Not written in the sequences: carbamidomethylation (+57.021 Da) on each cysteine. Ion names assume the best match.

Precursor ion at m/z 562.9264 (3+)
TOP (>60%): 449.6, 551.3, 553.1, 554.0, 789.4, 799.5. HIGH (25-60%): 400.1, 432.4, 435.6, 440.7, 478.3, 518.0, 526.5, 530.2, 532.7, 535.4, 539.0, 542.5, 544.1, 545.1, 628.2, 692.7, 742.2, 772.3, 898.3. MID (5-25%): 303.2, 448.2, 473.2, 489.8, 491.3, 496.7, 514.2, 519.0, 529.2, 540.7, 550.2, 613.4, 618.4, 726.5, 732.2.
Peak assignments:
mz,ion
303.2,y(3)
400.1,b(9)(2+)
432.4,y(4)
440.7,b(10)-H2O(2+)
449.6,b(10)(2+)
473.2,y(10)(2+)
478.3,b(11)(2+)
514.2,b(6)
535.4,b(12)(2+)
613.4,b(7)
618.4,y(6)
628.2,b(14)(2+)
692.7,b(15)(2+)
732.2,y(7)
742.2,b(8)
789.4,y(8)
799.5,b(9)
898.3,b(10)
Ranking:
1. RGGGGEVEGVGNGEEAGR [0.99]
Calculated monoisotopic mass: 1685.7717 Da
Intensity explained: 47%
Bond coverage: 9 of 17
Protein match: RRM domain-containing protein (OsI_23407, A2YE63)

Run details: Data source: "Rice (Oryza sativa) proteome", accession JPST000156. Biological source: Oryza sativa. Sample details: material: undifferentiated cultured cells; extract: tryptic digest; fraction: IEF fraction 1. Enzyme used for proteolysis: trypsin. MS instrument: LTQ Orbitrap. Expect fragment mass errors of up to 0.5 m/z.